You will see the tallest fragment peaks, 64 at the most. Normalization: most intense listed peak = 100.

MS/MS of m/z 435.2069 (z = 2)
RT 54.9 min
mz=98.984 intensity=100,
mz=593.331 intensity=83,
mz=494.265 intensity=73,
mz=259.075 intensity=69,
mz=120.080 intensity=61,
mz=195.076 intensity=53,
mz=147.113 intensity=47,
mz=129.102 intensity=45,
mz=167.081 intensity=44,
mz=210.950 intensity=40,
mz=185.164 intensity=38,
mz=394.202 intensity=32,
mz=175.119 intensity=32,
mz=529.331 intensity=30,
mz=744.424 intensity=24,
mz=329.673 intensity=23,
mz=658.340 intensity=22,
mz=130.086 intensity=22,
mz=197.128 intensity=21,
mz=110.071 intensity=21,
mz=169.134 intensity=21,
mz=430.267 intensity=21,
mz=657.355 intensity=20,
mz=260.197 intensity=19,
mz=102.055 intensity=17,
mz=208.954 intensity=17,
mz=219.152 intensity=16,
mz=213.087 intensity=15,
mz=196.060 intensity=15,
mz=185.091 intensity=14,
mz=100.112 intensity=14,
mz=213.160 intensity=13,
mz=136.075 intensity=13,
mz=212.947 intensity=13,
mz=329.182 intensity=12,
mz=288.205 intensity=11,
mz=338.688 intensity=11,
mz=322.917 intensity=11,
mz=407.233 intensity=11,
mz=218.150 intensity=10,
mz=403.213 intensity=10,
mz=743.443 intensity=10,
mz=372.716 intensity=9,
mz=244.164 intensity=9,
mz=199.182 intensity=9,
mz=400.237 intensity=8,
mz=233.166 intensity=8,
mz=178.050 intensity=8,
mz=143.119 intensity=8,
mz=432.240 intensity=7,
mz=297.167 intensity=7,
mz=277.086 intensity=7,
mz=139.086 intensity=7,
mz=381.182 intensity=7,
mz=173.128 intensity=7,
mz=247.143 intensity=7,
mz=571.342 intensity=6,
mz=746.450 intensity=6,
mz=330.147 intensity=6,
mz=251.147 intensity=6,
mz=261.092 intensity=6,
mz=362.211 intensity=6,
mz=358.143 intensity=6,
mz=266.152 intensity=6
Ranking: {"EM[Oxidation]VSM[Oxidation]LK": "near certain"}
Modified residues: oxidation on M2 and oxidation on M5; Calculated mass: 868.4034 Da; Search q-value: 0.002; Order not fixed by the main ion series: E1-M2
Assigned peaks:
mz=98.984 intensity=100 id=unassigned,
mz=593.331 intensity=83 id=y5,
mz=494.265 intensity=73 id=y4,
mz=259.075 intensity=69 id=b2-H2O,
mz=120.080 intensity=61 id=unassigned,
mz=195.076 intensity=53 id=unassigned,
mz=147.113 intensity=47 id=y1,
mz=129.102 intensity=45 id=y1-H2O,
mz=167.081 intensity=44 id=unassigned,
mz=210.950 intensity=40 id=unassigned,
mz=185.164 intensity=38 id=unassigned,
mz=394.202 intensity=32 id=unassigned,
mz=175.119 intensity=32 id=unassigned,
mz=529.331 intensity=30 id=y5-CH4SO,
mz=744.424 intensity=24 id=unassigned,
mz=329.673 intensity=23 id=unassigned,
mz=658.340 intensity=22 id=unassigned,
mz=130.086 intensity=22 id=y1-NH3,
mz=197.128 intensity=21 id=unassigned,
mz=110.071 intensity=21 id=unassigned,
mz=169.134 intensity=21 id=unassigned,
mz=430.267 intensity=21 id=y4-CH4SO,
mz=657.355 intensity=20 id=unassigned,
mz=260.197 intensity=19 id=y2,
mz=102.055 intensity=17 id=a1,
mz=208.954 intensity=17 id=unassigned,
mz=219.152 intensity=16 id=unassigned,
mz=213.087 intensity=15 id=b2-CH4SO,
mz=196.060 intensity=15 id=unassigned,
mz=185.091 intensity=14 id=unassigned,
mz=100.112 intensity=14 id=unassigned,
mz=213.160 intensity=13 id=unassigned,
mz=136.075 intensity=13 id=unassigned,
mz=212.947 intensity=13 id=unassigned,
mz=329.182 intensity=12 id=unassigned,
mz=288.205 intensity=11 id=unassigned,
mz=338.688 intensity=11 id=unassigned,
mz=322.917 intensity=11 id=unassigned,
mz=407.233 intensity=11 id=y3,
mz=218.150 intensity=10 id=unassigned,
mz=403.213 intensity=10 id=p-CH4SO^2,
mz=743.443 intensity=10 id=unassigned,
mz=372.716 intensity=9 id=unassigned,
mz=244.164 intensity=9 id=unassigned,
mz=199.182 intensity=9 id=unassigned,
mz=400.237 intensity=8 id=unassigned,
mz=233.166 intensity=8 id=unassigned,
mz=178.050 intensity=8 id=unassigned,
mz=143.119 intensity=8 id=unassigned,
mz=432.240 intensity=7 id=unassigned,
mz=297.167 intensity=7 id=y5^2,
mz=277.086 intensity=7 id=b2,
mz=139.086 intensity=7 id=unassigned,
mz=381.182 intensity=7 id=unassigned,
mz=173.128 intensity=7 id=unassigned,
mz=247.143 intensity=7 id=unassigned,
mz=571.342 intensity=6 id=unassigned,
mz=746.450 intensity=6 id=unassigned,
mz=330.147 intensity=6 id=unassigned,
mz=251.147 intensity=6 id=unassigned,
mz=261.092 intensity=6 id=unassigned,
mz=362.211 intensity=6 id=unassigned,
mz=358.143 intensity=6 id=b3-H2O,
mz=266.152 intensity=6 id=unassigned

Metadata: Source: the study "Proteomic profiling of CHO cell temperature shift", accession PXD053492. Sample origin: Cricetulus griseus. Sample details: strain: CHO-K1 (monoclonal antibody producing); material: cells; medium: SFM-II; treatment: 37 °C (no shift). Digestion was done with trypsin. The peptide ions were fragmented by HCD; the mass spectrometer was Orbitrap Eclipse.